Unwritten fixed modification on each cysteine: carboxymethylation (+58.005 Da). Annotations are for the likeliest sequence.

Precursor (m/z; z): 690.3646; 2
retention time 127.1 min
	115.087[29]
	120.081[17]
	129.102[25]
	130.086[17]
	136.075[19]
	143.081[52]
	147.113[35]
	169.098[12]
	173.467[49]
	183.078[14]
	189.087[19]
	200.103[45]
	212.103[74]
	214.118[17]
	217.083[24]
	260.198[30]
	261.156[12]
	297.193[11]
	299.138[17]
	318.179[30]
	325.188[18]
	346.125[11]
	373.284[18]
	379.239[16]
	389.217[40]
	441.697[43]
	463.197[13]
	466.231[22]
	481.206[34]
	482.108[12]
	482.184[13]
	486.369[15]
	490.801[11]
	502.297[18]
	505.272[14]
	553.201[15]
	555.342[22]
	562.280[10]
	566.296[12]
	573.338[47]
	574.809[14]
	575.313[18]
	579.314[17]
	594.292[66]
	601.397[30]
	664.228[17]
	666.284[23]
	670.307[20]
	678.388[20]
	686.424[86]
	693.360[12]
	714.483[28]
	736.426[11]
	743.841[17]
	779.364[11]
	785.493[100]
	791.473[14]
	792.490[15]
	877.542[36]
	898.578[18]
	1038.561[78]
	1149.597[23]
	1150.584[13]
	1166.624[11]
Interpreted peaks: 147.113: y1; 260.198: y2; 373.284: y3; 486.369: y4; 601.397: y5; 714.483: y6; 877.542: y7; 1038.561: y8; 1166.624: y9; 143.081: b2; 214.118: b3; 129.102: y1-H2O; 130.086: y1-NH3; 1149.597: y9-NH3; 574.809: y9-H2O^2; 115.087: a2; 505.272: int. YIDL; 553.201: int. CYID; 136.075: immonium Y; 575.313: y9-H2O^2 isotope
Top hit: AAAQCYIDLIIK
Conf.: confident, 99%
Modifications: only the fixed ones
Formula: C62H102N14O19S
Monoisotopic mass: 1378.7166 Da
Backbone bonds with an ion: 10 of 11
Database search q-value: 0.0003
Protein: Coatomer subunit beta (COPB1, P53618)
Residues the ladder does not order: none

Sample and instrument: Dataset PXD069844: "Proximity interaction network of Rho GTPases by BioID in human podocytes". Sample origin: Homo sapiens. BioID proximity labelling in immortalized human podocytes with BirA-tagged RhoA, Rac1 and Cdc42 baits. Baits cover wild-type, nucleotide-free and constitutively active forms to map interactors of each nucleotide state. The proteins were cleaved with trypsin. The instrument was Orbitrap Fusion.